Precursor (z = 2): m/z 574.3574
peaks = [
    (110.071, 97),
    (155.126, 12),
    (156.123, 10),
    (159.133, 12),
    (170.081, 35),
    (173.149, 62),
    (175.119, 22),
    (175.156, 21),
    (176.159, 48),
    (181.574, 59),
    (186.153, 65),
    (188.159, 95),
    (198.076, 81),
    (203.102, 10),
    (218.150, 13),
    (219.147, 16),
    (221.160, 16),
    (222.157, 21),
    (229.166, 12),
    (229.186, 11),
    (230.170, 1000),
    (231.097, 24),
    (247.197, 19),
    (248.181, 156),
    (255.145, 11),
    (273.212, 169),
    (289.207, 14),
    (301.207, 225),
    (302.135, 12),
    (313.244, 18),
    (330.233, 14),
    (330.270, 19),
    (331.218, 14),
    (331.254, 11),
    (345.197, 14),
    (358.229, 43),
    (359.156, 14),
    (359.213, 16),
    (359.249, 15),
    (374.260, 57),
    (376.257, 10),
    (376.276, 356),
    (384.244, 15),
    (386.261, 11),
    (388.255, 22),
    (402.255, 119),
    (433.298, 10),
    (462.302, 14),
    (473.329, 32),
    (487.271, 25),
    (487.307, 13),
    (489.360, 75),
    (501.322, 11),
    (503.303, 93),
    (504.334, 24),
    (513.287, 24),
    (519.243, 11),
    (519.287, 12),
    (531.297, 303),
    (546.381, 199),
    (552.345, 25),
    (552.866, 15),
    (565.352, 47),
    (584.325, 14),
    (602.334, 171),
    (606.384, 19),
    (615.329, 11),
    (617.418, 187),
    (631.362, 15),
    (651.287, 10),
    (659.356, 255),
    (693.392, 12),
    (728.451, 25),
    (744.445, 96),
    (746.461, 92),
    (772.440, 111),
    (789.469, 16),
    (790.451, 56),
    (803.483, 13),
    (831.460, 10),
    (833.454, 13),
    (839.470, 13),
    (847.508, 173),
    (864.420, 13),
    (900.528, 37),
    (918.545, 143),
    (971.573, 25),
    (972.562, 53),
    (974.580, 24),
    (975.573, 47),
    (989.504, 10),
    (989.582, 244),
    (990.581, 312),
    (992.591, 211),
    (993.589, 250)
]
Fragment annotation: 376.276 (y1 +K[TMT6plex]); 489.360 (y2 +L); 546.381 (y3 +G); 617.418 (y4 +A); 746.461 (y5 +E); 847.508 (y6 +T); 301.207 (b1 +[TMT6plex]-A); 402.255 (b2 +T); 531.297 (b3 +E); 602.334 (b4 +A); 659.356 (b5 +G); 772.440 (b6 +L); 359.249 (y1-NH3); 728.451 (y5-H2O); 384.244 (b2-H2O); 513.287 (b3-H2O); 584.325 (b4-H2O); 273.212 (a1); 374.260 (a2); 503.303 (a3); 631.362 (a5); 744.445 (a6); 565.352 (prec-H2O²⁺); 203.102 (internal-TE-CO); 231.097 (internal-TE); 302.135 (internal-TEA); 359.156 (internal-TEAG); 230.170 (cleaved tag)
Interpretation: [TMT6plex]-ATEAGLK[TMT6plex] (prob. 99%)
Modified residues: a TMT 6/10/11-plex tag on the N-terminus and a TMT 6/10/11-plex tag on K7
Elemental formula: C45[13C]8H92N10[15N]2O15
Theoretical neutral mass: 1146.7014 Da
Error: -1.0 ppm
Bonds covered: 6 of 6
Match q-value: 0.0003
Source protein: Rap guanine nucleotide exchange factor 2 (Rapgef2, Q8CHG7)
Protein positions: 422-428
Protein's organism: Mus musculus
Observed mass: 1146.700 Da
Order taken from the database: none

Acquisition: Sampled organism(s): Mus musculus. Experimental condition: strain: C57BL/6J background; material: hippocampus; time: postnatal day 20; extract: total proteome (phospho-enrichment flow-through), high-pH reversed-phase fraction; tmt mix: 5 control and 5 Ndr1/2 double knockout hippocampi; fraction: high-pH fraction 4. Protease: trypsin. Precursors were fragmented using HCD; instrument: Orbitrap Eclipse.